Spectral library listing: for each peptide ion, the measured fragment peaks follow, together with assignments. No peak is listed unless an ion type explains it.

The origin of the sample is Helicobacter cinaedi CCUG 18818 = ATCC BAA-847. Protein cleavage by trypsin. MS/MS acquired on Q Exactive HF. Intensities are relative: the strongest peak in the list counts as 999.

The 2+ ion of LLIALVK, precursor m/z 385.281
129.103	131	y1-H2O
130.086	86	y1-NH3
147.113	254	y1
157.134	74	internal IA-CO
185.128	366	internal IA
185.165	68	internal LV-CO
199.181	999	a2
213.160	31	internal LV
227.176	253	b2
228.172	52	y2-H2O
246.182	353	y2
284.197	73	internal ALV
298.212	682	internal LIA
359.265	173	y3
383.301	33	a4
397.283	109	internal IALV
411.299	102	b4
430.304	305	y4
543.387	784	y5
656.471	321	y6
Certainty: secure

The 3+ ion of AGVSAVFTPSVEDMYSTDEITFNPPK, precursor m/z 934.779
120.081	137	imm(F)
129.103	107	y1-H2O
136.076	298	imm(Y)
147.113	87	y1
221.128	242	internal FT-CO
244.165	254	y2
245.076	87	internal ED
249.124	125	internal FT
341.218	999	y3
368.192	110	b5-H2O
386.202	169	b5
413.202	97	internal PSVE
438.234	114	y4-NH3
455.263	167	y4
485.273	94	b6
602.333	82	y5
703.377	258	y6
733.390	100	b8
816.466	132	y7
945.505	145	y8
1060.533	105	y9
1161.592	125	y10
1248.626	372	y11
1260.611	81	b13
Certainty: secure

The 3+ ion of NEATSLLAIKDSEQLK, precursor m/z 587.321
102.055	348	imm(E)
129.102	999	y1-H2O
130.086	362	y1-NH3
147.113	556	y1
216.098	834	a2
226.082	437	b2-H2O
244.093	737	b2
516.289	276	y9++
572.831	320	y10++
604.331	437	y5
629.372	290	y11++
672.894	340	y12++
701.346	281	y6-H2O
719.358	794	y6
723.414	364	y13++
758.932	283	y14++
847.452	870	y7
960.537	576	y8
1031.578	871	y9
1144.660	377	y10
Certainty: secure